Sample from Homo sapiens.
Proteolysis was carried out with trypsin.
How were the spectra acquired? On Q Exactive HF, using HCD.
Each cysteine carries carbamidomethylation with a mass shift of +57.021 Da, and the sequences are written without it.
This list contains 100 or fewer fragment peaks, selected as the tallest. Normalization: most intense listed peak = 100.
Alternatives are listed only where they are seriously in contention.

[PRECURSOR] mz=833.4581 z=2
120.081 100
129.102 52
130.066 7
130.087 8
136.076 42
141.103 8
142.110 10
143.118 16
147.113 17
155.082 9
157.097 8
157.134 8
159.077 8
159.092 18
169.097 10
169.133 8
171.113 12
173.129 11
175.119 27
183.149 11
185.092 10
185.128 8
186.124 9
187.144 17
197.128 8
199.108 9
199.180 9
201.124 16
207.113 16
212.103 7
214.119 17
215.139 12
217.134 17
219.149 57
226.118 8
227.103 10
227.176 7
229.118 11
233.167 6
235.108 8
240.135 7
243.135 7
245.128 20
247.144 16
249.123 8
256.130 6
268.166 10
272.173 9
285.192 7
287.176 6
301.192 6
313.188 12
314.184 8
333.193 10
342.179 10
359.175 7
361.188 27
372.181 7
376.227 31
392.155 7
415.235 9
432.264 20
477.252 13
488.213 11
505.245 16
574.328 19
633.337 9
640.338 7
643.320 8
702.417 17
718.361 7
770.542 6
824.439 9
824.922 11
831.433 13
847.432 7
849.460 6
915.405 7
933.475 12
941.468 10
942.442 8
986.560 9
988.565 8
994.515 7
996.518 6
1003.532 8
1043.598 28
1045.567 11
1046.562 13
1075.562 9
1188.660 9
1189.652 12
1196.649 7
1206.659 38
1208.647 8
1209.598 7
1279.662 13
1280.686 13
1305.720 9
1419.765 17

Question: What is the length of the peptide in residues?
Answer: Number of residues: 16.

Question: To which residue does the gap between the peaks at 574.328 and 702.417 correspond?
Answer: It works out to 128.089, which fits lysine (K) (residue mass 128.095).

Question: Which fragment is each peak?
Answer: 120.081 = immonium F | 136.076 = immonium Y | 214.119 = internal-VGG | 219.149 = a2+ | 247.144 = b2+ | 313.188 = internal-VGGV | 333.193 = a4+ | 342.179 = internal-GGNI | 361.188 = b4+ | 376.227 = y3+ | 392.155 = internal-YGGN | 574.328 = y5+ | 702.417 = y6+ | 824.439 = p-H2O++ | 986.560 = y9+ | 1043.598 = y10+ | 1075.562 = b11-NH3+ | 1188.660 = y11-H2O+ | 1189.652 = b12+ | 1206.659 = y11+ | 1305.720 = y12+ | 1419.765 = y14+

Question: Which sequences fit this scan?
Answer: FVGGVYGGNIKPTPFL
Confidence in the match: 99%

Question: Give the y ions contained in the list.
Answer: y3, y5, y6, y9, y10, y11, y12 and y14.

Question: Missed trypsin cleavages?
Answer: It has none.

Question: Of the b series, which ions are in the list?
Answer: b2, b4 and b12.